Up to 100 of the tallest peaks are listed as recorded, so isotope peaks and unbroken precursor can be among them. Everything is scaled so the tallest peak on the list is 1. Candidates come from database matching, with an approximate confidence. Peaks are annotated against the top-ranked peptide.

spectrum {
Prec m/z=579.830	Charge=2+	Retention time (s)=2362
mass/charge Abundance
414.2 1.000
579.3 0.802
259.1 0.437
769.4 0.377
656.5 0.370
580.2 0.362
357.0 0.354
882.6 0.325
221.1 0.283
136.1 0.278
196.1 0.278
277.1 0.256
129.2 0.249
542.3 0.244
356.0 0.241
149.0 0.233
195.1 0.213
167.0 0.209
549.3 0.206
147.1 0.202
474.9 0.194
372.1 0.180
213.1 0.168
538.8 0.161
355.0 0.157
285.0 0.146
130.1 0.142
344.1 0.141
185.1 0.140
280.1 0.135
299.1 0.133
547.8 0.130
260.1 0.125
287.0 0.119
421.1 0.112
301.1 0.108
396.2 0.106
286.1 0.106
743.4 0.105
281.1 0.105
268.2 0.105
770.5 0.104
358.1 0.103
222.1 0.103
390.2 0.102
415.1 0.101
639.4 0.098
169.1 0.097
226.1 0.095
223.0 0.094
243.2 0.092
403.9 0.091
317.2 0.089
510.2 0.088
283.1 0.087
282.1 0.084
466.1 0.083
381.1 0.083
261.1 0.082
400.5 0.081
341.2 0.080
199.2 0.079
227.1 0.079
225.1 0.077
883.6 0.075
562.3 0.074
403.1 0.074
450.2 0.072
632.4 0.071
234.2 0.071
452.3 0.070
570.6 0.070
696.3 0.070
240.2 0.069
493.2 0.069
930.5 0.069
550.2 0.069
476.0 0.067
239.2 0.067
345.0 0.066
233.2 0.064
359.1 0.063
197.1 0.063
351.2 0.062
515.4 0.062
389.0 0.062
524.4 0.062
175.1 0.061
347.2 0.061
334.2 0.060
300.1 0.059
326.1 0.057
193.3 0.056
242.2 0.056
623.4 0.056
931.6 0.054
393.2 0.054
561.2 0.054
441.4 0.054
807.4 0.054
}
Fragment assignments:
| m/z | ion |
|---|---|
| 147.1 | y1 +K |
| 317.2 | y3 +GL |
| 414.2 | y4 +P |
| 542.3 | y5 +K |
| 656.5 | y6 +N |
| 769.4 | y7 +L |
| 882.6 | y8 +I |
| 515.4 | y9²⁺ +M[Oxidation] |
| 277.1 | b2 +EM[Oxidation] |
| 390.2 | b3 +I |
| 242.2 | y2-H2O |
| 243.2 | y2-NH3 |
| 396.2 | y4-H2O |
| 639.4 | y6-NH3 |
| 259.1 | b2-H2O |
| 372.1 | b3-H2O |
| 415.1 | y4 isotope |
| 770.5 | y7 isotope |
| 883.6 | y8 isotope |
Top candidate: EM[Oxidation]ILNKPGLK, 0.99
Theoretical neutral mass: 1157.6478 Da
Bond coverage: 8 of 9
Observed mass: 1157.645 Da
Order not fixed by the main ion series: G8-L9

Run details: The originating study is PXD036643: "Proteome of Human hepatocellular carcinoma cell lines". The sample was obtained from Homo sapiens. Sample details: run type: fraction series; strain: HCCLM3; material: cultured cells; health: hepatocellular carcinoma; medium: DMEM with 10% fetal bovine serum; extract: whole-cell lysate tryptic peptides, high-pH reversed-phase fractionated; fraction: 6. The proteins had been digested by trypsin. Instrument: Q Exactive HF; fragmentation: HCD. Fragments were measured at unit resolution, so match them within 0.5 m/z.